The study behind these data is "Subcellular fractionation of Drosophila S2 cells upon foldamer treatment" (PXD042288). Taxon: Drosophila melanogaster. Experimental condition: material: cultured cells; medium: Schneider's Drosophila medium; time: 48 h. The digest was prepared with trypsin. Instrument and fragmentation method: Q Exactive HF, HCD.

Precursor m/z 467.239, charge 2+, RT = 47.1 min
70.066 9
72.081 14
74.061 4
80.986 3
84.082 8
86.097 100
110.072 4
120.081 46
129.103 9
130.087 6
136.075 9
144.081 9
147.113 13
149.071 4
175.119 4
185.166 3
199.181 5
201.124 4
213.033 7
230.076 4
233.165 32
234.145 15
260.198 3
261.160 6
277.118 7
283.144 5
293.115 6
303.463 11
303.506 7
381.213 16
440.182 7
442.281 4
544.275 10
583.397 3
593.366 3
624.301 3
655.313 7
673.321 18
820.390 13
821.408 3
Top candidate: LFEYFSK (confidence 99%)
Modified residues: none; Chemical formula: C47H64N8O12; Monoisotopic mass: 932.4644 Da; Explained intensity: 74%; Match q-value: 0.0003; Order taken from the database: none
Peak assignments:
y1+: 147.113
y2+: 234.145
y3+: 381.213
y4+: 544.275
y5+: 673.321
y6+: 820.390
b2+: 261.160
y1-H2O+: 129.103
y1-NH3+: 130.087
y5-H2O+: 655.313
a2+: 233.165
internal-FE: 277.118
internal-EY: 293.115
internal-FEY: 440.182
imm. K-NH3: 84.082
imm. L/I: 86.097
imm. F: 120.081
imm. Y: 136.075